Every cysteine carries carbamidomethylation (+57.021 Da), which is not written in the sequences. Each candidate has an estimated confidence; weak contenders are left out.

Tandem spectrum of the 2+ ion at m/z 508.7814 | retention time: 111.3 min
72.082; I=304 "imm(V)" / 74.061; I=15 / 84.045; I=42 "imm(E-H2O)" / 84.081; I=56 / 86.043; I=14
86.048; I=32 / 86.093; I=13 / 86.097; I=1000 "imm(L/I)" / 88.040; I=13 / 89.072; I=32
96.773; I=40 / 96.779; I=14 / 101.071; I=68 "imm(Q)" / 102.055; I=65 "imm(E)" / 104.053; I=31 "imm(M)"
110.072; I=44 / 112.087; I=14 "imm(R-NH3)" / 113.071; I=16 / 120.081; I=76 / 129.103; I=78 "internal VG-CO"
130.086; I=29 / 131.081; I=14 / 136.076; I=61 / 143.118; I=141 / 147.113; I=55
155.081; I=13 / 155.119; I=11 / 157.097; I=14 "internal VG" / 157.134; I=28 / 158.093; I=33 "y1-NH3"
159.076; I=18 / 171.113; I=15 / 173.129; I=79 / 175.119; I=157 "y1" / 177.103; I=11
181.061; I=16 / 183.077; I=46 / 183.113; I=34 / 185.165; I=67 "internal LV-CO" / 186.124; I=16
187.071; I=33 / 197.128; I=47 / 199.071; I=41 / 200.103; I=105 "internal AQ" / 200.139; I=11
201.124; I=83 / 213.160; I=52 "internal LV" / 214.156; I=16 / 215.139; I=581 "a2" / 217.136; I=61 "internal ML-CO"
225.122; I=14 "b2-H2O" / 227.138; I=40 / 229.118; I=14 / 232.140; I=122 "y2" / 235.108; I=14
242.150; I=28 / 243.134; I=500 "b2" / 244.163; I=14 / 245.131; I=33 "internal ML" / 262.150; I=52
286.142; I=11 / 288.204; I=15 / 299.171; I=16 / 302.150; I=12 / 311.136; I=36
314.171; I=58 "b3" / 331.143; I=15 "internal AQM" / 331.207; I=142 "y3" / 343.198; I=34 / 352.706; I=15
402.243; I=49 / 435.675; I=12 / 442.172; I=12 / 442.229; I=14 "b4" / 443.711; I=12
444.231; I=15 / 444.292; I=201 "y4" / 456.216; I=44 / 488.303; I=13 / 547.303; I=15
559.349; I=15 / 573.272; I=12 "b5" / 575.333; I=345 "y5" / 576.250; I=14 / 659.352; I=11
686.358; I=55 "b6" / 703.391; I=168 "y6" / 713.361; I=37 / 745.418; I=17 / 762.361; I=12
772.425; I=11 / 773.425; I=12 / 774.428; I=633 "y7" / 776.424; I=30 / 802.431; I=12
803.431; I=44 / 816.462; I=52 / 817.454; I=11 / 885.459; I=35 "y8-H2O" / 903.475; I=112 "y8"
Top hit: LEAQMLVGR - 0.99
Modified residues: none
Calculated mass: 1015.5485 Da
Precursor error: -0.2 ppm
Backbone bonds with an ion: 8 of 8
Observed mass: 1015.548 Da
Order not fixed by the main ion series: none

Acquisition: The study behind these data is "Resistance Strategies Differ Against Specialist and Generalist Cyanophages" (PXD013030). Proteins were digested with trypsin. Instrument and fragmentation method: Q Exactive, HCD.